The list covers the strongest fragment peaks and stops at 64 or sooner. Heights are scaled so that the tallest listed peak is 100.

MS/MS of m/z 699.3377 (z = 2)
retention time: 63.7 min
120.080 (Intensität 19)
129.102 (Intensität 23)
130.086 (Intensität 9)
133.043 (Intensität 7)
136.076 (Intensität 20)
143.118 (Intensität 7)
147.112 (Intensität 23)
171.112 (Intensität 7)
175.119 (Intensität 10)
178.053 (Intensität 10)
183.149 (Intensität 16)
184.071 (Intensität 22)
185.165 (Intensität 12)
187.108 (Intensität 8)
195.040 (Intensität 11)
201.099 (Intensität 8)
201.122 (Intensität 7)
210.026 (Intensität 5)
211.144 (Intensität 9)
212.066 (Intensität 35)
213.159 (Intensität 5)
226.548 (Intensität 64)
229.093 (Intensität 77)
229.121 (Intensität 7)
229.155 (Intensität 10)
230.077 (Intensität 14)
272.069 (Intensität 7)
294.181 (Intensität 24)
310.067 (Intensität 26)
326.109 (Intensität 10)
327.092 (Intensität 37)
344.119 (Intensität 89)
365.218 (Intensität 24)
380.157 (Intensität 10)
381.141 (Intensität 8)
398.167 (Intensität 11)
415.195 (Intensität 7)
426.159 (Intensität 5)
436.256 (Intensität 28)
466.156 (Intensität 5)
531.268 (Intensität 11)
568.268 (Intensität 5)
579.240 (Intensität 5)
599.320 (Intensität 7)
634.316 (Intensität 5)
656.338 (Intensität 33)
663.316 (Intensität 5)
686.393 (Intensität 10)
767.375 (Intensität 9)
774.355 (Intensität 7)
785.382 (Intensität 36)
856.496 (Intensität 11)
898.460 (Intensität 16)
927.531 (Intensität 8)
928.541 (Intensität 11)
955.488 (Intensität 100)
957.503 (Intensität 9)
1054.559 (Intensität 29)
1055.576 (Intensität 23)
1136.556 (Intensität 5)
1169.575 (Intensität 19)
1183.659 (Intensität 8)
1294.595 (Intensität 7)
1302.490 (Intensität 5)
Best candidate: NNDVGLEGYAAFK
Certainty: 99%
PTMs: none
Chemical formula: C62H92N16O21
Monoisotopic mass: 1396.6623 Da
Precursor error: -1.0 ppm
Bonds covered: 11 of 12
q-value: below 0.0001
Protein: Amino acid/amide ABC transporter substrate-binding protein, HAAT family (Ferpe_0633, H9UB69)
Taxon: Fervidobacterium pennivorans
Cleavage: one end was not made by the enzyme
Order not shown by the fragments: none
Ion assignments: 120.08: Imm-F | 129.10: y1-H2O | 130.09: y1-NH3 | 136.08: Imm-Y | 143.12: int(GL-CO) | 147.11: y1 | 171.11: int(GL) | 201.10: a2 | 212.07: b2-NH3 | 229.09: b2 | 230.08: int(ND) | 294.18: y2 | 326.11: b3-H2O | 327.09: b3-NH3 | 344.12: b3 | 365.22: y3 | 426.16: b4-NH3 | 436.26: y4 | 599.32: y5 | 656.34: y6 | 767.38: y7-H2O | 785.38: y7 | 898.46: y8 | 955.49: y9 | 1054.56: y10 | 1169.58: y11

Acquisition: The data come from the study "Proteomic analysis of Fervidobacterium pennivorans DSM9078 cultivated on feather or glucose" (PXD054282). Species sampled: Fervidobacterium pennivorans DSM 9078. Conditions of this sample: strain: DSM 9078; genome: CP003260. Proteins were cut into peptides with trypsin. Measurements were performed with Orbitrap Exploris 480 as the instrument.